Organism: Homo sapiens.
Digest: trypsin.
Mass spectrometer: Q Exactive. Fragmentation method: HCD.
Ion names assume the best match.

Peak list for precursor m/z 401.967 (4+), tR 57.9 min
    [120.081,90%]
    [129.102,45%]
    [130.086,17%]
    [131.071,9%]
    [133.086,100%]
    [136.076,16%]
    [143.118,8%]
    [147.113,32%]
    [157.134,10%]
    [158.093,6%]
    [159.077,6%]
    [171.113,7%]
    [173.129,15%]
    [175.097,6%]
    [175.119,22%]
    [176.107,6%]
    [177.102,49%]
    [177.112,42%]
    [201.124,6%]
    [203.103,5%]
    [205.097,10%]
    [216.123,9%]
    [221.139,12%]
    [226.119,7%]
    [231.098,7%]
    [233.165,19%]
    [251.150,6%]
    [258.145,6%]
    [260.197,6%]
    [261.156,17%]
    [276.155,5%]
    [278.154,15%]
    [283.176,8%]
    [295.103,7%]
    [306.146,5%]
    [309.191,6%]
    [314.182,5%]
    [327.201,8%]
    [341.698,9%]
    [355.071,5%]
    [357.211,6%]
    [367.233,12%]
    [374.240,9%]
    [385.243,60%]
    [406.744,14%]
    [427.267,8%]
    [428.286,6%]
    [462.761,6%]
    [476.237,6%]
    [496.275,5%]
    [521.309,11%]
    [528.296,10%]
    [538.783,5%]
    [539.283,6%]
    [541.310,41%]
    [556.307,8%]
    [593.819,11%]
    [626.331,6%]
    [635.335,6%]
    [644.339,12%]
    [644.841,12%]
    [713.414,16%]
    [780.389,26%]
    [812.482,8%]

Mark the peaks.
ion	m/z
F immonium	120.081
y1-H2O	129.102
y1-NH3	130.086
a2	143.118
y1	147.113
b2	171.113
y2	278.154
internal-GFT	306.146
y6 2+	357.211
y7 2+	406.744
y4	528.296
b11 2+	539.283
y11 2+	593.819
y12-H2O 2+	635.335
y12 2+	644.339
y12 2+ isotope	644.841
y6	713.414
y7	812.482

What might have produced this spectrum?
  IGFTGSTEVGKHIMK, firm, 99%

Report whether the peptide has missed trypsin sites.
Missed cleavages: 1; C-terminal to K11.

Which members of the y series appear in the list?
y1, y2, y4, y6, y7, y11 and y12.

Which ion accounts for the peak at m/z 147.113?
For m/z 147.113, the assignment is y1: the last residue (K), charge 1+.